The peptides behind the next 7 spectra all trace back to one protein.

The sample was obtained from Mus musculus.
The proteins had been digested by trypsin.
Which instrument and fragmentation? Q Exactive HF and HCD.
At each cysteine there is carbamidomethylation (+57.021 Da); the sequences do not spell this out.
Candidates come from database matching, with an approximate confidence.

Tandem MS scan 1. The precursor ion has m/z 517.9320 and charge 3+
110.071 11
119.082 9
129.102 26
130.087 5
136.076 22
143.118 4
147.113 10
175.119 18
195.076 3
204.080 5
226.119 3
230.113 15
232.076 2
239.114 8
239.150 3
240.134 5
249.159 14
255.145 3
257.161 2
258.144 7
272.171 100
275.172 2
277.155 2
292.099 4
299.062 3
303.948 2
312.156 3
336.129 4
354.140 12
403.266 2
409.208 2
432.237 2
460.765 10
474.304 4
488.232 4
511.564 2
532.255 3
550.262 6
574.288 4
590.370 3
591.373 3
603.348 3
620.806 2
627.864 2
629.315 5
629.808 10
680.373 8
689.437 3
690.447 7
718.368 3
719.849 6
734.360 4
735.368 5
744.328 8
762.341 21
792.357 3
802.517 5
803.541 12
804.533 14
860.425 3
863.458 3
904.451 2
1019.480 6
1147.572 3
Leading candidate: LYQKDWDEAKQK (prob. 0.99)
Interpreted peaks:
- y1-H2O, 129.102
- y1-NH3, 130.087
- immonium Y, 136.076
- y1, 147.113
- a2, 249.159
- y2-H2O, 257.161
- y2-NH3, 258.144
- y2, 275.172
- b2, 277.155
- y3, 403.266
- y4, 474.304
- y9^2, 574.288
- y5, 603.348
- y10-H2O^2, 629.315
- y10-NH3^2, 629.808
- y6, 718.368
- y11^2, 719.849
- y7, 904.451
- y8, 1019.480
- y9, 1147.572
Likely co-fragmented peptide: HTDPVPDPR [z=2] - y1 175.119, b2 239.114, y2 272.171, b3 354.140, b5 550.262, y6 680.373, b7 762.341

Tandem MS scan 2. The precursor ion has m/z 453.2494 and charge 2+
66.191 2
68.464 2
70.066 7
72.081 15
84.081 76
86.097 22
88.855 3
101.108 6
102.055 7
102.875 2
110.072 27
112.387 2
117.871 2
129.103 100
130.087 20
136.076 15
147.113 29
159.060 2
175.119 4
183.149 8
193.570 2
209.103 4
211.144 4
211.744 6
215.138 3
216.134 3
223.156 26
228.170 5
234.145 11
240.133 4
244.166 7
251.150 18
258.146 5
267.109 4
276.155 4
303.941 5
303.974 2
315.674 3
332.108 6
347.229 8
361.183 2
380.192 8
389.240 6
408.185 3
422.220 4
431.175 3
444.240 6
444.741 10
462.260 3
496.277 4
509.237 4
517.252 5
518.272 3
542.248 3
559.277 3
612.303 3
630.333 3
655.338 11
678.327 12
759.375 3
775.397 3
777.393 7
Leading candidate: KVTDDISK (prob. 0.99)
Interpreted peaks:
- immonium V, 72.081
- immonium K-NH3, 84.081
- immonium L/I, 86.097
- a1, 101.108
- y1-H2O, 129.103
- y1-NH3, 130.087
- y1, 147.113
- b2-NH3, 211.144
- y2-H2O, 216.134
- b2, 228.170
- y2, 234.145
- internal-TDD, 332.108
- y3, 347.229
- b7^2, 380.192
- internal-VTDD, 431.175
- b4, 444.240
- precursor-NH3^2, 444.741
- y4, 462.260
- b5-NH3, 542.248
- b5, 559.277
- b6-NH3, 655.338
- y6, 678.327
- b7, 759.375
- y7, 777.393

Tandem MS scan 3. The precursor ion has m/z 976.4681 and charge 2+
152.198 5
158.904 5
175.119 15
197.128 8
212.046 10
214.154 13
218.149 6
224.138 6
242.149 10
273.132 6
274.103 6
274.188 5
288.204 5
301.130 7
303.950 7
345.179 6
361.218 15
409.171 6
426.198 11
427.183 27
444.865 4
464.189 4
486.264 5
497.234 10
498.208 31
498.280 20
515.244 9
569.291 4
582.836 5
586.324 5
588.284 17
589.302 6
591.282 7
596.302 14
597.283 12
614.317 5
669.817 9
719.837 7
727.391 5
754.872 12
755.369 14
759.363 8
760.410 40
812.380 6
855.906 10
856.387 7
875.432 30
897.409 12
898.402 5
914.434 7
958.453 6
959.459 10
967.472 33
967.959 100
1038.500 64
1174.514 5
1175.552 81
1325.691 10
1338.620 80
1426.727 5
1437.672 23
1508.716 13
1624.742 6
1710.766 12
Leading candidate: QLSDAVYHYDYVHSVR (prob. 0.99)
Interpreted peaks:
- y1, 175.119
- a2, 214.154
- b2-H2O, 224.138
- b2, 242.149
- internal-YH-CO, 273.132
- internal-SDA, 274.103
- y2, 274.188
- internal-YH, 301.130
- y3, 361.218
- b4-H2O, 426.198
- b4-NH3, 427.183
- internal-YHY, 464.189
- b5-H2O, 497.234
- y4, 498.280
- b5, 515.244
- y9^2, 588.284
- b6-H2O, 596.302
- b6-NH3, 597.283
- b6, 614.317
- y10^2, 669.817
- y12^2, 754.872
- y12^2 13C, 755.369
- b7-H2O, 759.363
- y6, 760.410
- y13^2, 812.380
- y14^2, 855.906
- y7, 875.432
- b8-NH3, 897.409
- b8, 914.434
- precursor-H2O^2, 967.472
- precursor-NH3^2, 967.959
- y8, 1038.500
- b10-H2O, 1174.514
- y9, 1175.552
- y10, 1338.620
- y11, 1437.672
- y12, 1508.716
- y14, 1710.766

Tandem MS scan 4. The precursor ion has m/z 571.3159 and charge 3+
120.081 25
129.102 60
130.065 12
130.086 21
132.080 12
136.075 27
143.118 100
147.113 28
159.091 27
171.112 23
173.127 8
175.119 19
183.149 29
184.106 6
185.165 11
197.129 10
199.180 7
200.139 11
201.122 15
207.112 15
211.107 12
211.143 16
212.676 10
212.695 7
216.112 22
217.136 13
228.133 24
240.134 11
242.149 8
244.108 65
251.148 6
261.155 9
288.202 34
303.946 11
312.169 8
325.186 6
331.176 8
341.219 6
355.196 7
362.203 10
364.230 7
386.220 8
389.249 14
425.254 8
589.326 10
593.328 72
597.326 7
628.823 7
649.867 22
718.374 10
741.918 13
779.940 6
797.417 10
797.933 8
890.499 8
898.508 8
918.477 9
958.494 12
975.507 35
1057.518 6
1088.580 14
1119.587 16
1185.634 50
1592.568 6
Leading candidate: GIGWLPLGSLEAEKNK (prob. 0.99)
Interpreted peaks:
- y1-H2O, 129.102
- y1-NH3, 130.086
- a2, 143.118
- y1, 147.113
- immonium W, 159.091
- b2, 171.112
- internal-SL-CO, 173.127
- internal-LP-CO, 183.149
- a3, 200.139
- internal-SL, 201.122
- internal-LP, 211.143
- internal-GW-CO, 216.112
- b3, 228.133
- internal-GW, 244.108
- y2, 261.155
- internal-PLGS, 355.196
- y3, 389.249
- y5, 589.326
- y11^2, 593.328
- internal-PLGSLE, 597.326
- y12^2, 649.867
- y6, 718.374
- y8, 918.477
- y9-NH3, 958.494
- y9, 975.507
- y10, 1088.580
- y11, 1185.634

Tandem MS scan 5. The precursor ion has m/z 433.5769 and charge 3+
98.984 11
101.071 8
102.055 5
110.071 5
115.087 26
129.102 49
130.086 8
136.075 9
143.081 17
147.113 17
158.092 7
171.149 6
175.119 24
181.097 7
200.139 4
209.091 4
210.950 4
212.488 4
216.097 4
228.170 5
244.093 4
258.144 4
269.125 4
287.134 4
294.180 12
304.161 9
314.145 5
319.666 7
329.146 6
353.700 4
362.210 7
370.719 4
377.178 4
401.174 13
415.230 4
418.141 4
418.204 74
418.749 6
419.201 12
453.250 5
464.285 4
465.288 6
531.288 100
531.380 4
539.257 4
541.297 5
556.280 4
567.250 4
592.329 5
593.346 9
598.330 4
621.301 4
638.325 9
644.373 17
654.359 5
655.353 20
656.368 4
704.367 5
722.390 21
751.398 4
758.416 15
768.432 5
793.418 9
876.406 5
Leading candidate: VKNAQNLLNER (prob. 0.98)
Interpreted peaks:
- immonium Q, 101.071
- immonium E, 102.055
- y1-NH3, 158.092
- y1, 175.119
- internal-NE-CO, 216.097
- b2, 228.170
- internal-NE, 244.093
- y2-NH3, 287.134
- y2, 304.161
- internal-NAQ, 314.145
- b6-NH3^2, 319.666
- y3-NH3, 401.174
- y3, 418.204
- y4, 531.288
- b6-NH3, 638.325
- y5, 644.373
- b6, 655.353
- y6, 758.416
- b7, 768.432

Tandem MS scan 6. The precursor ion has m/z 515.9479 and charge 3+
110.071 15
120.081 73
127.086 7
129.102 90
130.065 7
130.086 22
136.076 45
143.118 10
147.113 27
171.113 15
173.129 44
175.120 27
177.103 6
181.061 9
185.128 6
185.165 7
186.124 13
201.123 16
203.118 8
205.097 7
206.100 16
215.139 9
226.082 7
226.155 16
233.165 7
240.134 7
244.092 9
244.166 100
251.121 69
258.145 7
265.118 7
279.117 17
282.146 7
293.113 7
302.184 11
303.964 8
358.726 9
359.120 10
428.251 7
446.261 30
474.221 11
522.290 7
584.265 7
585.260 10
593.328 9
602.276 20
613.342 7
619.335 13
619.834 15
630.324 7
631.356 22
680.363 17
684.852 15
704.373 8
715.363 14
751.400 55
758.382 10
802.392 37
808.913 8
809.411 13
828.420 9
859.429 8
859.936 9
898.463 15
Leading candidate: GKQIGFLSLQDDPK (prob. 0.99)
Interpreted peaks:
- immonium F, 120.081
- y1-H2O, 129.102
- y1-NH3, 130.086
- y1, 147.113
- b2, 186.124
- y2-H2O, 226.155
- y2, 244.166
- internal-QDD, 359.120
- y4, 474.221
- y5-H2O, 584.265
- y5, 602.276
- b6-H2O, 613.342
- b6, 631.356
- y6, 715.363
- y7, 802.392
Likely co-fragmented peptide: MFASFPTTK [z=2] - b2 279.117, y4 446.261, y5 593.328, y6 680.363, y7 751.400, y8 898.463

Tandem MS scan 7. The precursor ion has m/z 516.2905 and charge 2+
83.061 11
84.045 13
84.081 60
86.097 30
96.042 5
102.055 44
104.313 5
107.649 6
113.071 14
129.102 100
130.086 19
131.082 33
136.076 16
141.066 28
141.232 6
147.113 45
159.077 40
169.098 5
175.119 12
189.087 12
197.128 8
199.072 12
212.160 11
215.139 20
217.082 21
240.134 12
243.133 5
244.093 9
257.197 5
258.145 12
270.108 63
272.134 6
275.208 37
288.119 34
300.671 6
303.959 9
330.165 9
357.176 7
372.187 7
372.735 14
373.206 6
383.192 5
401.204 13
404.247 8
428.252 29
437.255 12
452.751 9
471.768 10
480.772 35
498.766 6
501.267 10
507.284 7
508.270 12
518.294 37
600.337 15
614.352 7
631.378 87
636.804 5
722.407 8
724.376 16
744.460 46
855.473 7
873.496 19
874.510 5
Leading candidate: ASEILNEKK (prob. 0.99)
Interpreted peaks:
- immonium E-H2O, 84.045
- immonium K-NH3, 84.081
- immonium L/I, 86.097
- immonium E, 102.055
- y1-H2O, 129.102
- y1-NH3, 130.086
- a2, 131.082
- b2-H2O, 141.066
- y1, 147.113
- b2, 159.077
- internal-SE-CO, 189.087
- internal-SE-H2O, 199.072
- internal-EI-CO, 215.139
- internal-SE, 217.082
- internal-EK-H2O, 240.134
- internal-EI, 243.133
- internal-NE, 244.093
- y2-H2O, 257.197
- internal-EK, 258.145
- b3-H2O, 270.108
- y2, 275.208
- b3, 288.119
- internal-SEI, 330.165
- internal-LNE, 357.176
- internal-NEK, 372.187
- y6^2, 372.735
- a4, 373.206
- b4-H2O, 383.192
- b4, 401.204
- y3, 404.247
- y7-H2O^2, 428.252
- y7^2, 437.255
- y8-H2O^2, 471.768
- y8^2, 480.772
- y4-NH3, 501.267
- precursor-H2O^2, 507.284
- y4, 518.294
- y5-NH3, 614.352
- y5, 631.378
- y6, 744.460

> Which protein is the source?
Nebulin (Neb, A0A571BF58).